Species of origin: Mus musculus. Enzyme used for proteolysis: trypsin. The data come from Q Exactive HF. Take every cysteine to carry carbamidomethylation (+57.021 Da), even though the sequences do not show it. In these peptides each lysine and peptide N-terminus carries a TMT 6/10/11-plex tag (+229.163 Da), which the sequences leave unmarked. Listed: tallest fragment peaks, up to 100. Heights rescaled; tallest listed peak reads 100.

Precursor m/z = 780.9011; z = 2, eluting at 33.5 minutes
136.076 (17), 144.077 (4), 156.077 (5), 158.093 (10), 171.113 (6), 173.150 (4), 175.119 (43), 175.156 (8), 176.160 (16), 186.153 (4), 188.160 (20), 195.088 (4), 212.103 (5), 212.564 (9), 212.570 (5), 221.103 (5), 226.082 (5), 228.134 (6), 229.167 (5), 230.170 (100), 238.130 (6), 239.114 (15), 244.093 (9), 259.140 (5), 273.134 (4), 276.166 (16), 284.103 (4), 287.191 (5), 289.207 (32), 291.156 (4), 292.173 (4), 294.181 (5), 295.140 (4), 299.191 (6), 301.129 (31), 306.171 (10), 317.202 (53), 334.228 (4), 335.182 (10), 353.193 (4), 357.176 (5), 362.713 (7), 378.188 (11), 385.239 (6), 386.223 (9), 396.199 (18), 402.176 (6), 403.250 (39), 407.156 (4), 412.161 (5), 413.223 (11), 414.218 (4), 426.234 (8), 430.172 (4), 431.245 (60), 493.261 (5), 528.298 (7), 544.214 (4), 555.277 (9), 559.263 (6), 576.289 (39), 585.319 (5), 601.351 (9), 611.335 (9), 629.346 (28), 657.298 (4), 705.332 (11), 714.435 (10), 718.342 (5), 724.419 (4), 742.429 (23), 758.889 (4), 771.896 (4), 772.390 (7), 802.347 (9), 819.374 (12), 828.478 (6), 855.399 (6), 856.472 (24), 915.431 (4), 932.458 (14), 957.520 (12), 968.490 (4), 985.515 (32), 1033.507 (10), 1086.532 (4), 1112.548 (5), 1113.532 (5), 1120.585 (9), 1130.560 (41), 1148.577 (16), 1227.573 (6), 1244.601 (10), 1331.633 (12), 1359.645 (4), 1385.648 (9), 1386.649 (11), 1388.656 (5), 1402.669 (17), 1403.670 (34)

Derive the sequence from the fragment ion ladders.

The precursor's neutral mass is 1559.788 Da, given m/z 780.9011 and charge 2+.

In the y series, reading runs from the C-terminus and begins at water plus a proton (19.018):
y1 175.119: +156.101 = R
y2 276.166: +101.047 = T
y3 413.223: +137.057 = H
y4 576.289: +163.066 = Y
y5 705.332: +129.043 = E
y6 819.374: +114.042 = N
y7 932.458: +113.084 = L/I
y8 1033.507: +101.049 = T
y9 1130.560: +97.053 = P
y10 1244.601: +114.041 = N
Last y ion to whole peptide (MH+): 316.19 = S with the terminal +229.16

b ladder, starting at 1.007 for a proton, read from the N-terminus:
b1 317.202: +316.195 = S with the terminal +229.16
b2 431.245: +114.043 = N
b3 528.298: +97.053 = P
b4 629.346: +101.048 = T
b5 742.429: +113.083 = L/I
b6 856.472: +114.043 = N
b7 985.515: +129.043 = E
b8 1148.577: +163.062 = Y
From the last b ion up to MH+ less water: 394.21 = an unread stretch

Sequence matched: SNPTLNEYHTR (theoretical mass 1559.790 Da). The steps do not tell L from I, so the letters chosen there are not shown by the ladders.

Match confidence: almost certain
Peak labels: 136.076 Imm-Y, 158.093 y1-17, 175.119 y1, 212.103 NP internal, 221.103 HT-18 internal, 226.082 NE-18 internal, 228.134 LN internal, 230.170 intact tag, 239.114 HT internal, 244.093 NE internal, 259.140 y2-17, 273.134 YH-28 internal, 276.166 y2, 289.207 a1, 301.129 YH internal, 317.202 b1, 357.176 LNE internal, 396.199 y3-17, 402.176 YHT internal, 403.250 a2, 407.156 NEY internal, 412.161 EYH-18 internal, 413.223 y3, 414.218 b2-17, 426.234 NPTL internal, 430.172 EYH internal, 431.245 b2, 528.298 b3, 544.214 NEYH internal, 555.277 PTLNE internal, 559.263 y4-17, 576.289 y4, 601.351 a4, 611.335 b4-18, 629.346 b4, 705.332 y5, 714.435 a5, 718.342 PTLNEY internal, 724.419 b5-18, 742.429 b5, 771.896 p-18^2, 772.390 p-17^2, 802.347 y6-17, 819.374 y6, 828.478 a6, 856.472 b6, 915.431 y7-17, 932.458 y7, 957.520 a7, 968.490 b7-17, 985.515 b7, 1033.507 y8, 1112.548 y9-18, 1113.532 y9-17, 1120.585 a8, 1130.560 y9, 1148.577 b8, 1227.573 y10-17, 1244.601 y10